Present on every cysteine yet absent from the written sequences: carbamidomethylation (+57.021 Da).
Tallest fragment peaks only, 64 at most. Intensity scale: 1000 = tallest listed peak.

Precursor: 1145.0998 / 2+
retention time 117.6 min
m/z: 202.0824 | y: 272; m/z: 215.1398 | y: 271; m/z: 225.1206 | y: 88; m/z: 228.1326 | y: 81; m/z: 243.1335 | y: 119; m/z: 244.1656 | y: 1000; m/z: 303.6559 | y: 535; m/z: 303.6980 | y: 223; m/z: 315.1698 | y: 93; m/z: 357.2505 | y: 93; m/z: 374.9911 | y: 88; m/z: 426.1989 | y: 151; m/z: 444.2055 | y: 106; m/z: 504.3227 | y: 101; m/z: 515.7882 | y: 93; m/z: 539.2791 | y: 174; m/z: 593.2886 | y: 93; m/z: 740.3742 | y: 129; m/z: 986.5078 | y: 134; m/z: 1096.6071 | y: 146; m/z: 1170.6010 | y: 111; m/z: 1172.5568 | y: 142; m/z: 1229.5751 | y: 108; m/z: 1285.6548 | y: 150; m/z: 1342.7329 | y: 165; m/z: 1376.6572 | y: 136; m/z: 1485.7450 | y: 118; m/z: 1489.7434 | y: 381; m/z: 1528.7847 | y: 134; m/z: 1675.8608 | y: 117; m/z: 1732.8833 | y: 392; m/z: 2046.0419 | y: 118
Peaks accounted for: 244.1656: y2 +PK, 357.2505: y3 +I, 504.3227: y4 +F, 1096.6071: y9, 1342.7329: y11 +FV, 1675.8608: y14 +FDA, 1732.8833: y15 +G, 243.1335: b2 +EL, 444.2055: b4 +SN, 2046.0419: b18, 225.1206: b2-18, 426.1989: b4-18, 539.2791: b5-18, 215.1398: a2, 202.0824: SN internal, 228.1326: NL internal
Likeliest peptide: ELSNLGFDAFVNEHLVFIPK
Estimated confidence: 90%
Not ruled out: none in contention
PTMs: none; Chemical formula: C108H161N25O30; Error: +0.4 ppm; Matched intensity: 56%; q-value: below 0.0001; Protein: NAD-dependent succinate-semialdehyde dehydrogenase (IGS65_007430, A0AAX1K196); Position in protein: 438-457; Observed mass: 2288.185 Da

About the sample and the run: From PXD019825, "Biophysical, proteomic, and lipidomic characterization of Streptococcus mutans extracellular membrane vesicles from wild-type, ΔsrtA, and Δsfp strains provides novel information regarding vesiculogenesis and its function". organism=Streptococcus mutans serotype C. Experimental condition: material: cytoplasmic membrane; medium: Terleckyj defined medium; genotype: wild type. The protease here was trypsin. The instrument in this experiment was Q Exactive HF.